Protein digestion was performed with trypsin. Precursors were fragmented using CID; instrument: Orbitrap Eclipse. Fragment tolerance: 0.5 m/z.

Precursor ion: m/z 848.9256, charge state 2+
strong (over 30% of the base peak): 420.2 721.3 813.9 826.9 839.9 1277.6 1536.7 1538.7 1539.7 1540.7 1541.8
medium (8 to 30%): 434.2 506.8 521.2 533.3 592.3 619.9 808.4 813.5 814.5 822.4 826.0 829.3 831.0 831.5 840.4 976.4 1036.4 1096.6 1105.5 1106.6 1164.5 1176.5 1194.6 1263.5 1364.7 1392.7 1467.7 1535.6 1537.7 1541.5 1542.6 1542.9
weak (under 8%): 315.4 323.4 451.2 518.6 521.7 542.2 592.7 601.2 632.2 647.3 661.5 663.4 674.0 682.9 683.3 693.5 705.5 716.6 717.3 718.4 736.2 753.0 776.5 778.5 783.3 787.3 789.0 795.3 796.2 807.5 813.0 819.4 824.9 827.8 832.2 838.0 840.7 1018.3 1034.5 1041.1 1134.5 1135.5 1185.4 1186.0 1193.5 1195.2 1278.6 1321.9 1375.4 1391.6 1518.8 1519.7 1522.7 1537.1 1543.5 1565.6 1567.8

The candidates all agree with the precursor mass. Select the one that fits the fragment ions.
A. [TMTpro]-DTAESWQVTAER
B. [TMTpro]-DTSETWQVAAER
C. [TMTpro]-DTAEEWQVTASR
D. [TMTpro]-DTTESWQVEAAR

C, that is, [TMTpro]-DTAEEWQVTASR.

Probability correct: 99%
Peak identities: 1277.6 -> y11+; 420.2 -> b1+; 839.9 -> precursor-H2O++; 721.3 -> b4+; 976.4 -> y8+; 1036.4 -> b6+; 1176.5 -> y10+; 1263.5 -> b8+; 1164.5 -> b7+; 1105.5 -> y9+; 521.2 -> b2+; 434.2 -> y4+; 1364.7 -> b9+; 822.4 -> a5+; 592.3 -> b3+; 829.3 -> y7-H2O+; 533.3 -> y5+; 1106.6 -> y9+ isotope; 1522.7 -> b11+; 1018.3 -> b6-H2O+; 1278.6 -> y11+ isotope